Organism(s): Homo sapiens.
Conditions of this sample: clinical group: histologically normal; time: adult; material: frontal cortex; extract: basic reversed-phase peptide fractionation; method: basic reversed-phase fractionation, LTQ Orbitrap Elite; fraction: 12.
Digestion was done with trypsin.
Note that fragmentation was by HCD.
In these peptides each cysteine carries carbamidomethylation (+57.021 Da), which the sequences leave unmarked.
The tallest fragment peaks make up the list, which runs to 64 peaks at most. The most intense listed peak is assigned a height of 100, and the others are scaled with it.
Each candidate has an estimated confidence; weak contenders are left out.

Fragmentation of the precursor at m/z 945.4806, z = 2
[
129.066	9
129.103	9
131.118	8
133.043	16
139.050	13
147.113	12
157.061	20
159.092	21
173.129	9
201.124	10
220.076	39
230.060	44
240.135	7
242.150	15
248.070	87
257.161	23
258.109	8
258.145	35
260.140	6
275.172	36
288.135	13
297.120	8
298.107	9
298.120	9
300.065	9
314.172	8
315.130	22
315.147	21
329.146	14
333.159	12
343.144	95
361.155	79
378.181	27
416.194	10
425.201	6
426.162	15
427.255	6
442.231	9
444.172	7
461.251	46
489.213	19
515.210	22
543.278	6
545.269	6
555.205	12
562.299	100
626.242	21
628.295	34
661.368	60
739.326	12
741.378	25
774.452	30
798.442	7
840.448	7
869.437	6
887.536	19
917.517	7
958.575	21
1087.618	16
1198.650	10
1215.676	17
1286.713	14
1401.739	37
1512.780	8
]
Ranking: {"CSLQN(deam)AQEALIVTWQK": 0.99}
Formula: C82H132N22O27S; Monoisotopic mass: 1888.9353 Da; Mass error: +6.0 ppm; Explained intensity: 78%; Species: Homo sapiens; Measured neutral mass: 1888.947 Da
Peaks accounted for: 147.113 y(1); 275.172 y(2); 461.251 y(3); 562.299 y(4); 661.368 y(5); 774.452 y(6); 887.536 y(7); 958.575 y(8); 1087.618 y(9); 1215.676 y(10); 1286.713 y(11); 1401.739 y(12); 248.070 b(2); 361.155 b(3); 489.213 b(4); 129.103 y(1)-18; 257.161 y(2)-18; 258.145 y(2)-17; 545.269 y(4)-17; 1198.650 y(10)-17; 1512.780 y(13)-17; 230.060 b(2)-18; 343.144 b(3)-18; 133.043 a(1); 220.076 a(2); 333.159 a(3); 173.129 int(SL-28); 201.124 int(SL); 242.150 int(LQ); 258.109 int(QE); 260.140 int(TW-28); 288.135 int(TW); 314.172 int(EAL); 315.130 int(QN(deam)A); 315.147 int(WQ); 329.146 int(AQE); 416.194 int(TWQ); 427.255 int(EALI); 442.231 int(QEAL); 444.172 int(N(deam)AQE); 159.092 imm. W